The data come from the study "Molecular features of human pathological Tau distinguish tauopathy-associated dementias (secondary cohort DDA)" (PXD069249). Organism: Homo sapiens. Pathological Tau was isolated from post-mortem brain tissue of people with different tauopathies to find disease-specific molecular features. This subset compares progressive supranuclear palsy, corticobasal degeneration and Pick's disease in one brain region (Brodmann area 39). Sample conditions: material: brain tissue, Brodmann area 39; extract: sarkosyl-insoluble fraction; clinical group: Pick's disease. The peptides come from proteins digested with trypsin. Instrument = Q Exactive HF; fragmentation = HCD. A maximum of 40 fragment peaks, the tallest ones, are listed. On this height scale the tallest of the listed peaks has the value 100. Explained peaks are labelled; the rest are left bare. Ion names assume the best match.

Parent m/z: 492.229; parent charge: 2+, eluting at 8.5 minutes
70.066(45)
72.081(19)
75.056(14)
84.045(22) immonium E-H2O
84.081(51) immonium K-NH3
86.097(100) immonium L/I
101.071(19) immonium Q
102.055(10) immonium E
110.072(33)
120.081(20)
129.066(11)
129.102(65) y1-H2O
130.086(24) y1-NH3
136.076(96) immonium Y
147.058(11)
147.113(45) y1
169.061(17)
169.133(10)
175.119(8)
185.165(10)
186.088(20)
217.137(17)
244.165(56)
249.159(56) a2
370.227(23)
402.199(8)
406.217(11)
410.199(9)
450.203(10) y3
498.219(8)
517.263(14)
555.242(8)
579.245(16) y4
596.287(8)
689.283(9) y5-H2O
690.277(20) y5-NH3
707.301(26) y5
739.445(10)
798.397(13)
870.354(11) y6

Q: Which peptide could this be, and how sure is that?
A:
1. LYQEC[+71.0371]EK	almost certain

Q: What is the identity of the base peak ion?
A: m/z 86.097 represents immonium L/I, namely the immonium ion of leucine or isoleucine.

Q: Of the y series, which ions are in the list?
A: y1, y3, y4, y5 and y6.

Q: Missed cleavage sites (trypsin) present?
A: It has none.

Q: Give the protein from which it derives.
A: Heat shock 70 kDa protein 4L (HSPA4L, O95757), residues 266 to 272 (not unique: other genes encoding it, 1).